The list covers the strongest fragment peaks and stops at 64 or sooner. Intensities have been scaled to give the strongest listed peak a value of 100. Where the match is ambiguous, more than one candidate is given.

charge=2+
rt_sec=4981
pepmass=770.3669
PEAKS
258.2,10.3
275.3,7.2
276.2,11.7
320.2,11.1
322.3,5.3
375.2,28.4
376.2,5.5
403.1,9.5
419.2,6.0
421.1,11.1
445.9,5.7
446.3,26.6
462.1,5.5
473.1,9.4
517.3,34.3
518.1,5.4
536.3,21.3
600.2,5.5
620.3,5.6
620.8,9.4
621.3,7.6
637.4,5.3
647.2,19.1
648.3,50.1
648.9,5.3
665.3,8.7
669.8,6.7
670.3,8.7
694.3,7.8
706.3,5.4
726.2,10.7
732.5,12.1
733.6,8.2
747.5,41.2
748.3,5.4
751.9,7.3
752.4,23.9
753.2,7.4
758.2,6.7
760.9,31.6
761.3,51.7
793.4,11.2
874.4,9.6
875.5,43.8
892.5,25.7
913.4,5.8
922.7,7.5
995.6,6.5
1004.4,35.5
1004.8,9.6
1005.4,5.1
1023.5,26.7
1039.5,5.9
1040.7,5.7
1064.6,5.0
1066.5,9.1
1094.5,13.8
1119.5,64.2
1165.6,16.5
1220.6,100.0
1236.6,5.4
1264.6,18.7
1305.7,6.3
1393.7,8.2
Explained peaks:
276.2  y2
375.2  y3
446.3  y4
517.3  y5
648.3  y6
747.5  y7
875.5  y8
1004.4  y9
1119.5  y10
1220.6  y11
320.2  b3
421.1  b4
536.3  b5
665.3  b6
793.4  b7
892.5  b8
1023.5  b9
1094.5  b10
1165.6  b11
1264.6  b12
1393.7  b13
258.2  y2-H2O
403.1  b4-H2O
647.2  b6-H2O
874.4  b8-H2O
1066.5  a10
1236.6  a12
761.3  p-H2O^2
376.2  y3 iso1
518.1  y5 iso1
Match: YGVTDEQVMAAVEK, 99%
Elemental formula: C66H106N16O24S
Calculated monoisotopic mass: 1538.7287 Da
Error: -6.1 ppm
Intensity explained: 73%
Stretches of unproven order: Y1-V3

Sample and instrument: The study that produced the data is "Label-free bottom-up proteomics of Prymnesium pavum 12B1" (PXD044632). The sample is from Prymnesium parvum. Recorded for this sample: strain: 12B1; material: lyophilized cell pellet; extract: tryptic peptides (urea/SDS lysate). Digestion protease: trypsin. Data were collected with CID fragmentation on Orbitrap Fusion. The fragment scans are low resolution (about ±0.5 m/z).